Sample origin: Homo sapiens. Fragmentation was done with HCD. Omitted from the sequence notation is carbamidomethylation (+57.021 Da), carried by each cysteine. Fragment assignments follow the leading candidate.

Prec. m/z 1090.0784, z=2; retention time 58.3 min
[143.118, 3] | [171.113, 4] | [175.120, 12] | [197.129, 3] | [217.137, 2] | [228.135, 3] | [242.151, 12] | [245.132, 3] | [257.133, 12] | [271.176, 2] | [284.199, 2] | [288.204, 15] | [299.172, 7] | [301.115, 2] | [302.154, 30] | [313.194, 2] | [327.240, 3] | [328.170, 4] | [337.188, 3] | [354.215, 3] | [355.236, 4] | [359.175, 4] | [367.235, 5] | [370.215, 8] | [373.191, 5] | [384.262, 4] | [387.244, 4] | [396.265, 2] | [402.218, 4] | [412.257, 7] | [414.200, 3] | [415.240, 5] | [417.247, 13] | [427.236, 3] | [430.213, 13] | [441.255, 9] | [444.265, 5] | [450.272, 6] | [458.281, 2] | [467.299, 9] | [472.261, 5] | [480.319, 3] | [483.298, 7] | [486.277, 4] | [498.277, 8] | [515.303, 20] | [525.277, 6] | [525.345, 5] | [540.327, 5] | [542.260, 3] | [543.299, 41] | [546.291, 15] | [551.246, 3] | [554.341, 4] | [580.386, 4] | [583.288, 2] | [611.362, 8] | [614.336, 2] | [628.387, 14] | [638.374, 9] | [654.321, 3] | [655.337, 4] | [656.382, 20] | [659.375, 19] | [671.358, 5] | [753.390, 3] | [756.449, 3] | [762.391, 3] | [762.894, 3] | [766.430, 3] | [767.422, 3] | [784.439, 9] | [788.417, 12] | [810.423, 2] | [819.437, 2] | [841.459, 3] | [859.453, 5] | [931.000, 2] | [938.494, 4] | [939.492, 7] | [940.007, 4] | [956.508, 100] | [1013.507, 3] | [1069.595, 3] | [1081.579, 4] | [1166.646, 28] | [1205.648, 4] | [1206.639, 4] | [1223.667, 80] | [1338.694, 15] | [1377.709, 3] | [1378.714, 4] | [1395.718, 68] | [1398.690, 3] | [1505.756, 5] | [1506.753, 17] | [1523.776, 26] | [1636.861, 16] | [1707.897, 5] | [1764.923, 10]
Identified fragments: 175.120 (y(1)), 288.204 (y(2)), 417.247 (y(3)), 546.291 (y(4)), 659.375 (y(5)), 788.417 (y(6)), 859.453 (y(7)), 956.508 (y(8)), 1069.595 (y(9)), 1166.646 (y(10)), 1338.694 (y(12)), 1395.718 (y(13)), 1523.776 (y(14)), 762.391 (y(14)++), 1636.861 (y(15)), 1707.897 (y(16)), 1764.923 (y(17)), 171.113 (b(2)), 302.154 (b(3)), 415.240 (b(4)), 472.261 (b(5)), 543.299 (b(6)), 656.382 (b(7)), 784.439 (b(8)), 841.459 (b(9)), 1013.507 (b(11)), 271.176 (y(2)-NH3), 1377.709 (y(13)-H2O), 1505.756 (y(14)-H2O), 1506.753 (y(14)-NH3), 753.390 (y(14)-H2O++), 810.423 (y(15)-NH3++), 931.000 (y(18)-NH3++), 638.374 (b(7)-H2O), 766.430 (b(8)-H2O), 767.422 (b(8)-NH3), 1205.648 (b(13)-H2O), 143.118 (a(2)), 387.244 (a(4)), 444.265 (a(5)), 515.303 (a(6)), 628.387 (a(7)), 756.449 (a(8)), 217.137 (int. LM-CO), 242.151 (int. LQ), 245.132 (int. LM), 299.172 (int. LQG), 301.115 (int. QGD), 355.236 (int. LGAL), 373.191 (int. MLGA), 414.200 (int. LQGD), 762.894 (y(14)++ 13C), 1378.714 (y(13)-H2O 13C)
Shortlist:
- GLMLGALQGDGPLPAELEELR, secure, 99%
Modifications: none; Molecular formula: C95H159N25O31S; Matched intensity: 68%; From protein: RUS family member 1 (RUSF1, Q96GQ5); Position in protein: 385-405; Protein's organism: Homo sapiens; Residues the ladder does not order: G1-L2, D10-G11